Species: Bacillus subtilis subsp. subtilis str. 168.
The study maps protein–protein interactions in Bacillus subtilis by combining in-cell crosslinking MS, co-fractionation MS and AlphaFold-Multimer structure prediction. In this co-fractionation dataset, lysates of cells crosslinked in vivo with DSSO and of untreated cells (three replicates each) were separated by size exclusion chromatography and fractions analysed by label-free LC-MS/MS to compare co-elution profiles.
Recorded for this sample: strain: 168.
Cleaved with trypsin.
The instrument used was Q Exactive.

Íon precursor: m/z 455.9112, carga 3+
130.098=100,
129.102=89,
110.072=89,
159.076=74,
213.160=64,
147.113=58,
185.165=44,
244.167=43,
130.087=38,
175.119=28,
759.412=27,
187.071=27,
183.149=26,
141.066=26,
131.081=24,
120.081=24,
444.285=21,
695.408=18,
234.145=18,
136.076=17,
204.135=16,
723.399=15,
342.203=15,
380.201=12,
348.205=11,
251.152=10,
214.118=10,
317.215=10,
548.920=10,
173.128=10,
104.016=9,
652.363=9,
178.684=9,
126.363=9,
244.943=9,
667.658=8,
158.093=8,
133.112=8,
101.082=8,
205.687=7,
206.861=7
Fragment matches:
110.07	immonium H
129.10	y1-H2O
130.09	y1-NH3
131.08	a2
141.07	b2-H2O
147.11	y1
159.08	b2
234.15	y2
348.21	int PIH
380.20	y7++
444.29	y4
695.41	y7-CH4SO
759.41	y7
Possible identities:
1. TGTPIHPM[Oxidation]APLSK	fairly confident
Mods: oxidation on M8; Elemental formula: C60H100N16O18S; Calculated monoisotopic mass: 1364.7122 Da; Mass error: -0.3 ppm; Intensity explained: 47%; Bond coverage: 5 of 12; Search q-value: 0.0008; Protein's organism: Bacillus subtilis; Precursor neutral mass: 1364.712 Da